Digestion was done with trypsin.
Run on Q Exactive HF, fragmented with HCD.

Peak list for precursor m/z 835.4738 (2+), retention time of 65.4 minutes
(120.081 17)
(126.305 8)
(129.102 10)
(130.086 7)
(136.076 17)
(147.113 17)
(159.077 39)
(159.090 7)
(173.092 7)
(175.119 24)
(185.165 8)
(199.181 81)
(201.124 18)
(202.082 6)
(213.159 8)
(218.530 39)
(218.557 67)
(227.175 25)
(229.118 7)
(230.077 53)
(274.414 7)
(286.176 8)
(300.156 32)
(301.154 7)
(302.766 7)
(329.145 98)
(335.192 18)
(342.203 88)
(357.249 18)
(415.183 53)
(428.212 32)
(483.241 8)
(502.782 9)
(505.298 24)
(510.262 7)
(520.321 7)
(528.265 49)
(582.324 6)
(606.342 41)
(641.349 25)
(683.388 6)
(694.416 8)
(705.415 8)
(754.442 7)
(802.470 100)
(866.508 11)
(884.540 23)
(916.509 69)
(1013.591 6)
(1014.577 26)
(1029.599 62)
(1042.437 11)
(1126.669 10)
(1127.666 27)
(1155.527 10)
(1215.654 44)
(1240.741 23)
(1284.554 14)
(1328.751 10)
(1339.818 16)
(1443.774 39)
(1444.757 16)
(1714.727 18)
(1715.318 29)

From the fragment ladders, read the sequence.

The neutral mass calculated from the precursor m/z 835.4738 and charge 2+ is 1668.933 Da.

y series, read from the C-terminus, beginning at water plus a proton (19.018):
y1 147.113: +128.095 = K
y3 335.192: +188.079 = a mass that would fit G + M, or S + T
y5 505.298: +170.106 = a mass that would fit A + V, or G + L/I
y6 606.342: +101.044 = T
y7 705.415: +99.073 = V
y8 802.470: +97.055 = P
y9 916.509: +114.039 = N
y10 1029.599: +113.090 = L/I
y11 1215.654: +186.055 = E(+57.02)
y12 1328.751: +113.097 = L/I
y13 1443.774: +115.023 = D
From the last y ion up to MH+: 226.17 = possibly L/I + L/I

Reading the b ions from the N-terminus, with a proton (1.007) as the start:
b2 227.175: +226.168 = possibly L/I + L/I
b3 342.203: +115.028 = D
b5 641.349: +299.146 = a mass that would fit L/I + W
b6 754.442: +113.093 = L/I

From these steps alone: {226.168}DLE(+57.02)LNPVT{170.106}{188.079}K. Mass does not tell L from I, so L stands for either.

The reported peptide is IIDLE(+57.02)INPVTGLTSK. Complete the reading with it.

- II: calculated 226.168, observed 226.168
- GL: calculated 170.106, observed 170.106
- TS: calculated 188.080, observed 188.079
Calculated mass 1668.930 Da; observed 1668.933 Da.

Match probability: 90%
Assignments:
| m/z | ion |
|---|---|
| 802.47 | y_8 |
| 342.20 | b_3 |
| 199.18 | a_2 |
| 916.51 | y_9 |
| 1029.60 | y_10 |
| 415.18 | int(DLE(+57.02)) |
| 528.27 | int(IDLE(+57.02)) |
| 1215.65 | y_11 |
| 606.34 | y_6 |
| 159.08 | int(TG) |
| 1443.77 | y_13 |
| 300.16 | int(LE(+57.02)) |
| 227.18 | b_2 |
| 641.35 | b_5 |
| 505.30 | y_5 |
| 335.19 | y_3 |
| 201.12 | int(VT) |
| 147.11 | y_1 |
| 1328.75 | y_12 |
| 129.10 | y_1-H2O |
| 705.42 | y_7 |
| 229.12 | int(ID) |
| 754.44 | b_6 |
| 130.09 | y_1-NH3 |